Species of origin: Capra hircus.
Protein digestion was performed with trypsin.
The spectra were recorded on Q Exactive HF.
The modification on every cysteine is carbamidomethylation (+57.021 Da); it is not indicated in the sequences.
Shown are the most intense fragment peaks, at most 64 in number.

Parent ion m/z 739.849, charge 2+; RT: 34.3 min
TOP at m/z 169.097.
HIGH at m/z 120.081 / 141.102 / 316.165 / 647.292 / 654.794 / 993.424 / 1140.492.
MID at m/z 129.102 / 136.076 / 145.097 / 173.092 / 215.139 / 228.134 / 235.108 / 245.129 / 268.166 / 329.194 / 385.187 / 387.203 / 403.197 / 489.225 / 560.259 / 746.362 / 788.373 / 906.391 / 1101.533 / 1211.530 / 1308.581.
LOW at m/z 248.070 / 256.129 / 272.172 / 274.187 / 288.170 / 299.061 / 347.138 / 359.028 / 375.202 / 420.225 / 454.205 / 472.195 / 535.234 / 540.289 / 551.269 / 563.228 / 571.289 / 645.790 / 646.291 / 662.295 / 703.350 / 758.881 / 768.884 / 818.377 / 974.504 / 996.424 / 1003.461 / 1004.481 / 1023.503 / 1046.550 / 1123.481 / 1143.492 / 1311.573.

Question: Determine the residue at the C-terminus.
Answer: R (arginine).

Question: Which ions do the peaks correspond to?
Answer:
mz,ion
272.172,y2
329.194,y3
489.225,y4
560.259,y5
647.292,y6
746.362,y7
906.391,y8
993.424,y9
1140.492,y10
1211.530,y11
1308.581,y12
654.794,y12^2
268.166,b3
472.195,y4-17
645.790,y12-18^2
141.102,int. PA-28
169.097,int. PA
235.108,int. FS
248.070,int. SC
316.165,int. PAF
347.138,int. SCV
403.197,int. PAFS
563.228,int. PAFSC
662.295,int. PAFSCV
120.081,F immonium
646.291,y12-18^2 13C

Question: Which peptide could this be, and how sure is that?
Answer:
1. AVPAFSCVSACGPR - 99%